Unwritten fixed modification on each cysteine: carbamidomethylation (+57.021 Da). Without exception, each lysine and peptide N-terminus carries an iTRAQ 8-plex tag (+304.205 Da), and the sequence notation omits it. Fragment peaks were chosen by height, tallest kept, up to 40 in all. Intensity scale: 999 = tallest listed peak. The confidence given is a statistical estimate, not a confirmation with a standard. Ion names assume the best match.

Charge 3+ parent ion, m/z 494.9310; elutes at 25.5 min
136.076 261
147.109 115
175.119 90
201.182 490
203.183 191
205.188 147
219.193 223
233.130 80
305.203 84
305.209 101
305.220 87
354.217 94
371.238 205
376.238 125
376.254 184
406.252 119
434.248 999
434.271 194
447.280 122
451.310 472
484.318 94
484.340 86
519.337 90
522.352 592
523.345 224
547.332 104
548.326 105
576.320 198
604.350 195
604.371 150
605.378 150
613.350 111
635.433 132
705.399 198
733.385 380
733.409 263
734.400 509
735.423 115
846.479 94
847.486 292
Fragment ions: y1 (175.119); y3 (371.238); y4 (484.318); y5 (613.350); b1 (376.254); b2 (447.280); b3 (576.320); y3-NH3 (354.217); a3 (548.326); imm. Y (136.076); cleaved tag (305.209)
Plausible peptides:
- AAEYMEIPVR 0.99
Chemical formula: C59[13C]7H107N16[15N]O19S | Monoisotopic mass: 1481.7855 Da | Intensity explained: 18% | Bonds covered: 7 of 9 | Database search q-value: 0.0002

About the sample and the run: Species sampled: Arachis hypogaea. Experimental condition: run type: fraction series; material: shell; extract: high-pH reversed-phase peptide fraction; itraq channels: mixed treatment conditions. The proteins underwent trypsin digestion. Run on TripleTOF 5600.